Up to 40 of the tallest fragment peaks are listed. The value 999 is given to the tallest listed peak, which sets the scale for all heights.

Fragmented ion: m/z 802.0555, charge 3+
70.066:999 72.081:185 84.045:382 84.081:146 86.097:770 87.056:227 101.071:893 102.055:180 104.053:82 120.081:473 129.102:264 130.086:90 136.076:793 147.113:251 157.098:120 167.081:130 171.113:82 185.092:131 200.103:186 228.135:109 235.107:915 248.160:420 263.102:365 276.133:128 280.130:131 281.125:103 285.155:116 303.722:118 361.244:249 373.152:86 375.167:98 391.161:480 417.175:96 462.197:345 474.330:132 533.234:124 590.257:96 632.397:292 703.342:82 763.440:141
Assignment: DFQAAGLNPSYSENFMGTLLTK, very strong
Formula: C107H162N26O35S
Precursor mass error: +1.3 ppm
Source protein: 2-dehydropantoate 2-reductase (FTRO_0070590, A0A3F3H0X3)
Protein's organism: Fructobacillus tropaeoli
Observed mass: 2403.145 Da
Fragment ions: y1 147.11 | y2 248.16 | y3 361.24 | y4 474.33 | y6 632.40 | y7 763.44 | b2 263.10 | b3 391.16 | b4 462.20 | b5 533.23 | b6 590.26 | b7 703.34 | y1-H2O 129.10 | y1-NH3 130.09 | b3-H2O 373.15 | a2 235.11 | internal-PS-CO 157.10 | internal-PS-H2O 167.08 | internal-GL 171.11 | internal-PS 185.09 | internal-QA 200.10 | internal-LN 228.14 | internal-FQ 276.13 | internal-GLN 285.16 | imm(P) 70.07 | imm(E-H2O) 84.05 | imm(K-NH3) 84.08 | imm(L/I) 86.10 | imm(N) 87.06 | imm(Q) 101.07 | imm(E) 102.06 | imm(M) 104.05 | imm(F) 120.08 | imm(Y) 136.08

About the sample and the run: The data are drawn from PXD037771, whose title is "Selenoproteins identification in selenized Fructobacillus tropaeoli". The sample analysed here came from Fructobacillus tropaeoli. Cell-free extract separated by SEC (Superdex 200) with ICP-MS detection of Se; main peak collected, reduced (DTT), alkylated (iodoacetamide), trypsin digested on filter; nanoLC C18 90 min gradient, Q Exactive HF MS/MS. The digest was prepared with trypsin. Recorded with HCD fragmentation (instrument: Q Exactive HF).